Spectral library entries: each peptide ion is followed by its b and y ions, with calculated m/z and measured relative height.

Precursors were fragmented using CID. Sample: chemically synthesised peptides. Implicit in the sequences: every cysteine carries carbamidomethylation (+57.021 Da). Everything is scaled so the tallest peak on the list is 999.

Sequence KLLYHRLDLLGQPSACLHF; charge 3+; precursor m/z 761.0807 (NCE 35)
MZ 303.145; relInt 50; label y_2+
MZ 355.270; relInt 20; label b_3+
MZ 416.229; relInt 110; label y_3+
MZ 462.793; relInt 10; label b_7++
MZ 518.334; relInt 30; label b_4+
MZ 520.306; relInt 220; label b_8++
MZ 576.260; relInt 20; label y_4+
MZ 576.848; relInt 120; label b_9++
MZ 621.819; relInt 20; label y_11++
MZ 633.390; relInt 350; label b_10++
MZ 647.297; relInt 40; label y_5+
MZ 655.393; relInt 40; label b_5+
MZ 661.901; relInt 210; label b_11++
MZ 679.332; relInt 30; label y_12++
MZ 725.930; relInt 999; label b_12++
MZ 734.329; relInt 60; label y_6+
MZ 774.456; relInt 20; label b_13++
MZ 813.925; relInt 60; label y_14++
MZ 831.382; relInt 609; label y_7+
MZ 853.491; relInt 40; label b_15++
MZ 882.454; relInt 170; label y_15++
MZ 924.578; relInt 20; label b_7+
MZ 933.506; relInt 110; label b_16++
MZ 963.986; relInt 230; label y_16++
MZ 990.048; relInt 470; label b_17++
MZ 1016.462; relInt 170; label y_9+
MZ 1020.528; relInt 340; label y_17++
MZ 1039.605; relInt 20; label b_8+
MZ 1058.578; relInt 20; label b_18++
MZ 1077.070; relInt 230; label y_18++
MZ 1129.546; relInt 40; label y_10+
MZ 1152.689; relInt 10; label b_9+
MZ 1242.630; relInt 80; label y_11+
MZ 1265.773; relInt 20; label b_10+
MZ 1322.794; relInt 30; label b_11+
MZ 1450.853; relInt 30; label b_12+

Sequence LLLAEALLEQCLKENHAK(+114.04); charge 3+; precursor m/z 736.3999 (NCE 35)
MZ 227.175; relInt 70; label b_2+
MZ 261.156; relInt 20; label y_1+
MZ 332.193; relInt 20; label y_2+
MZ 340.259; relInt 60; label b_3+
MZ 356.672; relInt 20; label y_5++
MZ 411.297; relInt 50; label b_4+
MZ 420.720; relInt 40; label y_6++
MZ 469.252; relInt 30; label y_3+
MZ 477.262; relInt 30; label y_7++
MZ 540.339; relInt 40; label b_5+
MZ 557.277; relInt 90; label y_8++
MZ 583.295; relInt 50; label y_4+
MZ 611.376; relInt 110; label b_6+
MZ 621.306; relInt 100; label y_9++
MZ 685.828; relInt 450; label y_10++
MZ 712.337; relInt 70; label y_5+
MZ 724.460; relInt 180; label b_7+
MZ 742.370; relInt 140; label y_11++
MZ 748.431; relInt 20; label b_13++
MZ 798.912; relInt 410; label y_12++
MZ 812.953; relInt 20; label b_14++
MZ 834.430; relInt 260; label y_13++
MZ 837.544; relInt 80; label b_8+
MZ 840.432; relInt 30; label y_6+
MZ 869.974; relInt 20; label b_15++
MZ 898.952; relInt 300; label y_14++
MZ 934.470; relInt 999; label y_15++
MZ 938.503; relInt 70; label b_16++
MZ 953.516; relInt 20; label y_7+
MZ 966.587; relInt 50; label b_9+
MZ 974.022; relInt 60; label b_17++
MZ 991.012; relInt 859; label y_16++
MZ 1047.554; relInt 110; label y_17++
MZ 1094.646; relInt 10; label b_10+
MZ 1254.676; relInt 10; label b_11+
MZ 1367.760; relInt 10; label b_12+

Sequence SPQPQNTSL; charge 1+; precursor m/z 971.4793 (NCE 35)
MZ 434.225; relInt 20; label y_4+
MZ 538.262; relInt 50; label b_5+
MZ 562.283; relInt 10; label y_5+
MZ 652.305; relInt 90; label b_6+
MZ 659.336; relInt 999; label y_6+
MZ 753.353; relInt 150; label b_7+
MZ 787.394; relInt 160; label y_7+
MZ 840.385; relInt 70; label b_8+
MZ 884.447; relInt 20; label y_8+

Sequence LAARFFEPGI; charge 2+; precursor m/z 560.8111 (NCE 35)
MZ 189.123; relInt 20; label y_2+
MZ 286.176; relInt 529; label y_3+
MZ 412.267; relInt 20; label b_4+
MZ 415.219; relInt 80; label y_4+
MZ 466.753; relInt 80; label b_8++
MZ 468.751; relInt 20; label y_8++
MZ 495.264; relInt 120; label b_9++
MZ 504.269; relInt 40; label y_9++
MZ 706.404; relInt 200; label b_6+
MZ 709.356; relInt 20; label y_6+
MZ 835.446; relInt 999; label b_7+
MZ 936.494; relInt 40; label y_8+
MZ 989.520; relInt 20; label b_9+

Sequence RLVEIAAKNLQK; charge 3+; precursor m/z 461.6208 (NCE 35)
MZ 147.113; relInt 80; label y_1+
MZ 185.134; relInt 30; label b_3++
MZ 249.655; relInt 20; label b_4++
MZ 270.192; relInt 20; label b_2+
MZ 275.171; relInt 30; label y_2+
MZ 306.197; relInt 20; label b_5++
MZ 315.700; relInt 70; label y_5++
MZ 341.716; relInt 70; label b_6++
MZ 351.219; relInt 150; label y_6++
MZ 369.261; relInt 120; label b_3+
MZ 377.235; relInt 30; label b_7++
MZ 386.737; relInt 210; label y_7++
MZ 388.255; relInt 60; label y_3+
MZ 441.282; relInt 140; label b_8++
MZ 443.279; relInt 999; label y_8++
MZ 498.303; relInt 769; label b_4+
MZ 502.298; relInt 220; label y_4+
MZ 507.801; relInt 70; label y_9++
MZ 554.846; relInt 140; label b_10++
MZ 557.335; relInt 40; label y_10++
MZ 611.388; relInt 539; label b_5+
MZ 613.877; relInt 100; label y_11++
MZ 618.875; relInt 170; label b_11++
MZ 630.393; relInt 160; label y_5+
MZ 682.425; relInt 260; label b_6+
MZ 701.430; relInt 240; label y_6+
MZ 753.462; relInt 270; label b_7+
MZ 772.468; relInt 130; label y_7+
MZ 881.557; relInt 40; label b_8+
MZ 885.552; relInt 10; label y_8+
MZ 1108.684; relInt 20; label b_10+

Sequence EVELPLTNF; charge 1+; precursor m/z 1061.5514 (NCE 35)
MZ 381.177; relInt 30; label y_3+
MZ 471.245; relInt 30; label b_4+
MZ 568.298; relInt 20; label b_5+
MZ 591.314; relInt 999; label y_5+
MZ 681.382; relInt 90; label b_6+
MZ 704.398; relInt 260; label y_6+
MZ 782.429; relInt 260; label b_7+
MZ 833.440; relInt 50; label y_7+
MZ 896.472; relInt 420; label b_8+

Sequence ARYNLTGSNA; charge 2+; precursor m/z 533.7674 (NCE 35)
MZ 204.098; relInt 200; label y_2+
MZ 228.146; relInt 70; label b_2+
MZ 291.130; relInt 70; label y_3+
MZ 309.672; relInt 10; label b_5++
MZ 348.151; relInt 270; label y_4+
MZ 360.195; relInt 50; label b_6++
MZ 388.706; relInt 50; label b_7++
MZ 391.209; relInt 110; label b_3+
MZ 432.222; relInt 160; label b_8++
MZ 449.199; relInt 400; label y_5+
MZ 489.244; relInt 999; label b_9++
MZ 498.249; relInt 160; label y_9++
MZ 505.252; relInt 250; label b_4+
MZ 562.283; relInt 40; label y_6+
MZ 618.336; relInt 549; label b_5+
MZ 676.326; relInt 50; label y_7+
MZ 719.383; relInt 569; label b_6+
MZ 776.405; relInt 230; label b_7+
MZ 839.389; relInt 130; label y_8+
MZ 863.437; relInt 470; label b_8+